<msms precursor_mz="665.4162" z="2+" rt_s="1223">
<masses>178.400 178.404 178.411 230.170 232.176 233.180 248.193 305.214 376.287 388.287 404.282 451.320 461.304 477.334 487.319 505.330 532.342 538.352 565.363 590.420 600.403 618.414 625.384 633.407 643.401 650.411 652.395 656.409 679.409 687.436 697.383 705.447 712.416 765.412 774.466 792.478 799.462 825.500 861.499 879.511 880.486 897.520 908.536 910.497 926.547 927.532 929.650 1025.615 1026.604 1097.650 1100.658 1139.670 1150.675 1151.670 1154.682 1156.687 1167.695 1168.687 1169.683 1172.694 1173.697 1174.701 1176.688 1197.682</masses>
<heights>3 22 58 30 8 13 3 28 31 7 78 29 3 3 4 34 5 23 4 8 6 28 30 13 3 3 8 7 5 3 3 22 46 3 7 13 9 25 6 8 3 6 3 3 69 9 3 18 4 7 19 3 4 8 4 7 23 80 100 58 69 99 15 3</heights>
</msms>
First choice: [TMTpro]-VTLSSSK[TMTpro] - almost certain
Modified residues: a TMTpro tag on the N-terminus and a TMTpro tag on K7
Monoisotopic mass: 1328.8161 Da
Cleavages seen: 6 of 6
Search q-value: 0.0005
Protein: WASH complex subunit 2A (WASHC2A, Q641Q2)
Residues: 517-523
Organism: Homo sapiens
Residues whose order the peaks leave open: none
Ions assigned: 305.21 is intact tag | 376.29 is a(1) | 404.28 is b(1) | 451.32 is y(1) | 477.33 is a(2) | 487.32 is b(2)-H2O | 505.33 is b(2) | 538.35 is y(2) | 590.42 is a(3) | 600.40 is b(3)-H2O | 618.41 is b(3) | 625.38 is y(3) | 656.41 is prec-H2O++ | 687.44 is b(4)-H2O | 705.45 is b(4) | 712.42 is y(4) | 774.47 is b(5)-H2O | 792.48 is b(5) | 825.50 is y(5) | 861.50 is b(6)-H2O | 879.51 is b(6) | 908.54 is y(6)-H2O | 926.55 is y(6)

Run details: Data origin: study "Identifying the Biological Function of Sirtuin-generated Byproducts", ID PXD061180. Source organism: Homo sapiens. Experimental condition: strain: HCT116; material: cell lysate; extract: soluble fraction after 48-58 °C heat gradient; multiplexed treatments: water control, O-acetyl-ADP-ribose, ADP-ribose, nicotinamide, NAD, AMP (1 mM each). Enzyme used for proteolysis: trypsin. Setup: Orbitrap Fusion Lumos, HCD.